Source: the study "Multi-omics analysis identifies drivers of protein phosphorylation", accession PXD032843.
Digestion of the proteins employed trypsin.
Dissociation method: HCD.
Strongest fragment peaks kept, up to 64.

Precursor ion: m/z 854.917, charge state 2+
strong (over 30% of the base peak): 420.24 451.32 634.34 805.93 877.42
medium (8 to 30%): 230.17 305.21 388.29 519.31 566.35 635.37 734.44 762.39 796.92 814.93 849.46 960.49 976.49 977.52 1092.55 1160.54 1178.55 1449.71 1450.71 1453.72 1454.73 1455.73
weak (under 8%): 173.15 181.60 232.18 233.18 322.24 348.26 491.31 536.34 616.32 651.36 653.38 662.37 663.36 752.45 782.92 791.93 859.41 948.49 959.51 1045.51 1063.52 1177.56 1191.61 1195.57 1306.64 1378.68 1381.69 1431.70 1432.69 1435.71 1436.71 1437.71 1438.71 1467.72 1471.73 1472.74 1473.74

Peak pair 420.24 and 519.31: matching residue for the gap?
gap=99.07; residue=valine (V); residue mass=99.07

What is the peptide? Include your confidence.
{"(+304.21)-DVDQDVS(+79.97)DK(+304.21)": "99%"}

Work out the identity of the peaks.
mz,ion
805.93,p-H3PO4++
877.42,b5
634.34,b3
451.32,y1
420.24,b1
734.44,y4-H3PO4
1160.54,b8-H3PO4
305.21,whole tag
635.37,y3-H3PO4
977.52,y6-H3PO4
519.31,b2
762.39,b4
976.49,b6
849.46,y5-H3PO4
566.35,y2
1092.55,y7-H3PO4
1191.61,y8-H3PO4
1045.51,b7-H3PO4
491.31,a2
859.41,b5-H2O
948.49,a6
616.32,b3-H2O

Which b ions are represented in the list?
b1, b2, b3, b4, b5 and b6.

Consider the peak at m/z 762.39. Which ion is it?
It is b4 at m/z 762.39: the first 4 residues (DVDQ), charge 1+.